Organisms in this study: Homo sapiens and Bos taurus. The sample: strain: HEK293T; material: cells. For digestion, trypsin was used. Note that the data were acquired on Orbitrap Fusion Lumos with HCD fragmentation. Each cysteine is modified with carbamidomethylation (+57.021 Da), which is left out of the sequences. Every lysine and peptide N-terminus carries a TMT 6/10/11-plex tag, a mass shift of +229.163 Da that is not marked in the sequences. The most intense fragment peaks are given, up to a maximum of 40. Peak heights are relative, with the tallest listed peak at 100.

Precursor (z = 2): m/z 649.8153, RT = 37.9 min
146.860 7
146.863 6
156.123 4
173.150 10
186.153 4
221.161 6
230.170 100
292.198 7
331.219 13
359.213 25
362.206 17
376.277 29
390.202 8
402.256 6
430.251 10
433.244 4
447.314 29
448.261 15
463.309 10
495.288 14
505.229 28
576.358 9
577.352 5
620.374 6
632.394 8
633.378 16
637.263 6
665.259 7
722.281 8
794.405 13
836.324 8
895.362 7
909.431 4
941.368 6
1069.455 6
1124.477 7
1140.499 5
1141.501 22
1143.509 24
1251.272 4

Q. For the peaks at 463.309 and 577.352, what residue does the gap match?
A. The distance between the peaks is 114.043, which fits the residue mass of asparagine (N), 114.043.

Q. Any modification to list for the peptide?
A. Modifications to report: none.

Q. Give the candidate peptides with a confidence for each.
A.
- CDCGNSK (near certain)

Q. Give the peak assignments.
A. {"cleaved tag": 230.170, "y_1+": 376.277, "b_2+": 505.229, "a_1+": 362.206, "y_5+": 794.405, "y_2+": 463.309, "b_1+": 390.202, "b_5+": 836.324, "b_4+": 722.281, "b_3+": 665.259, "a_3+": 637.263, "y_3+": 577.352, "y_6+": 909.431}